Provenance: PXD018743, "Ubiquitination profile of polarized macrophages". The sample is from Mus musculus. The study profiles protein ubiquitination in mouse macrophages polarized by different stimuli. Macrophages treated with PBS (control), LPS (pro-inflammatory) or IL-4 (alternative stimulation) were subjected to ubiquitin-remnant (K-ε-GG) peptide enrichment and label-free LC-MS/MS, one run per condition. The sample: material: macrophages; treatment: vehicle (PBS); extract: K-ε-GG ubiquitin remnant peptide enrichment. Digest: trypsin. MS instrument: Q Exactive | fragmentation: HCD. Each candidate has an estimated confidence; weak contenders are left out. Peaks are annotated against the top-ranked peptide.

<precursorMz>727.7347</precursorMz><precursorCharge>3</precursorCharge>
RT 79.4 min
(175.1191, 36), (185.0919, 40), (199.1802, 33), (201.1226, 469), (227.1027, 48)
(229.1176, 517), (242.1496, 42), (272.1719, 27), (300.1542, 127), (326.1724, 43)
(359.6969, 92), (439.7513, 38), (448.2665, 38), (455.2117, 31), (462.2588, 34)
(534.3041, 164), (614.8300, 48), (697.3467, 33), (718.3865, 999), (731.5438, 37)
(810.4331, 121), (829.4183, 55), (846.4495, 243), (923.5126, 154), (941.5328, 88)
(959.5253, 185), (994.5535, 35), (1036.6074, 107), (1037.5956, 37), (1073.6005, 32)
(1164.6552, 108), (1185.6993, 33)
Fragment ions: y1 +R = 175.12; y4 +PYV = 534.30; y6 +PS = 718.39; y6²⁺ = 359.70; y7 +Q = 846.45; y8 +L = 959.53; y10 +LL = 1185.70; y15²⁺ = 941.53; b2 +DL = 229.12; b3 +A = 300.15; y7-NH3 = 829.42; a2 = 201.12; internal-PS = 185.09; internal-PE = 227.10; internal-LQ = 242.15; internal-PEV = 326.17; internal-PEVE = 455.21; internal-PEVEK(+114.04) = 697.35; internal-PEVEK(+114.04)L = 810.43
Possible sequences:
1. DLAPEVEK(+114.04)LLLQPSPYVR (prob. 90%)
Modified residues: a diglycine remnant of ubiquitin on K8 | Formula: C99H161N25O30 | Mass error: -0.8 ppm | Species: Mus musculus | Neutral mass: 2180.182 Da | Order not fixed by the main ion series: D1-L2, P4-K8, P13-S14, P15-V17